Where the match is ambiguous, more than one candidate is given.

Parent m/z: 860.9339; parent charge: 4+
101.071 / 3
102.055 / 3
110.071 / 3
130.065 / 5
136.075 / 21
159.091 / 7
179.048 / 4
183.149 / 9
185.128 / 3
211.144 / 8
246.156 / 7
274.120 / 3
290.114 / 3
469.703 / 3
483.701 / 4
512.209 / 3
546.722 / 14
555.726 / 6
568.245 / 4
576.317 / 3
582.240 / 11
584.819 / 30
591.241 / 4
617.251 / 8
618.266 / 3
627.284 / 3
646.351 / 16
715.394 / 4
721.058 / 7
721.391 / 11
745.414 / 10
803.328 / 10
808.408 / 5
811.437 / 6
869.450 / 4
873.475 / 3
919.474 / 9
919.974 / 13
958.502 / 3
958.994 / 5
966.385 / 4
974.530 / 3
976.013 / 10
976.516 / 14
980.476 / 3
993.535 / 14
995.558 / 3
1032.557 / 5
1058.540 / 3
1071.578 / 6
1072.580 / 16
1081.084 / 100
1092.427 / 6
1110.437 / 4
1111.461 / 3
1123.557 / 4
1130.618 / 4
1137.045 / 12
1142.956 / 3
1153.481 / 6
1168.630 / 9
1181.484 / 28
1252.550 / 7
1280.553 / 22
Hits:
1. ERSEDWYGSAVPLLTDRAPEPPTQVGTLEAR: 99%
Backbone bonds with an ion: 18 of 30
From protein: Transmembrane protein C16orf54 (C16orf54, Q6UWD8)
Protein positions: 90-120
Organism: Homo sapiens
Residues whose order the peaks leave open: E1-D5, T15-D16, R17-E20, G26-E29, A30-R31
Assigned peaks:
101.071 / 3 [immonium Q]
102.055 / 3 [a1]
110.071 / 3 [unknown]
130.065 / 5 [unknown]
136.075 / 21 [immonium Y]
159.091 / 7 [immonium W]
179.048 / 4 [unknown]
183.149 / 9 [internal PL-CO]
185.128 / 3 [unknown]
211.144 / 8 [internal PL]
246.156 / 7 [y2]
274.120 / 3 [unknown]
290.114 / 3 [unknown]
469.703 / 3 [unknown]
483.701 / 4 [b7++]
512.209 / 3 [b8++]
546.722 / 14 [b9-H2O++]
555.726 / 6 [b9++]
568.245 / 4 [unknown]
576.317 / 3 [unknown]
582.240 / 11 [b10-H2O++]
584.819 / 30 [y11++]
591.241 / 4 [b10++]
617.251 / 8 [b5]
618.266 / 3 [unknown]
627.284 / 3 [unknown]
646.351 / 16 [y6]
715.394 / 4 [unknown]
721.058 / 7 [y20+++]
721.391 / 11 [y20+++ 13C]
745.414 / 10 [y7]
803.328 / 10 [b6]
808.408 / 5 [unknown]
811.437 / 6 [y15++]
869.450 / 4 [unknown]
873.475 / 3 [y8]
919.474 / 9 [y17++]
919.974 / 13 [y17++ 13C]
958.502 / 3 [unknown]
958.994 / 5 [unknown]
966.385 / 4 [b7]
974.530 / 3 [y9]
976.013 / 10 [y18++]
976.516 / 14 [y18++ 13C]
980.476 / 3 [unknown]
993.535 / 14 [unknown]
995.558 / 3 [unknown]
1032.557 / 5 [y19++]
1058.540 / 3 [unknown]
1071.578 / 6 [y10]
1072.580 / 16 [unknown]
1081.084 / 100 [y20++]
1092.427 / 6 [b9-H2O]
1110.437 / 4 [b9]
1111.461 / 3 [unknown]
1123.557 / 4 [unknown]
1130.618 / 4 [y21++]
1137.045 / 12 [b20++]
1142.956 / 3 [unknown]
1153.481 / 6 [unknown]
1168.630 / 9 [y11]
1181.484 / 28 [b10]
1252.550 / 7 [a11]
1280.553 / 22 [b11]

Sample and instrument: The analysed material came from Homo sapiens. Sample conditions: extract: whole proteome; method: triplex SILAC (light/medium/heavy), basic reversed-phase fractionation, Q Exactive; silac mix: light lenalidomide 1 uM, medium lenalidomide 10 uM, heavy DMSO; fraction: 08. Protease used: trypsin. Note that fragmentation was by HCD.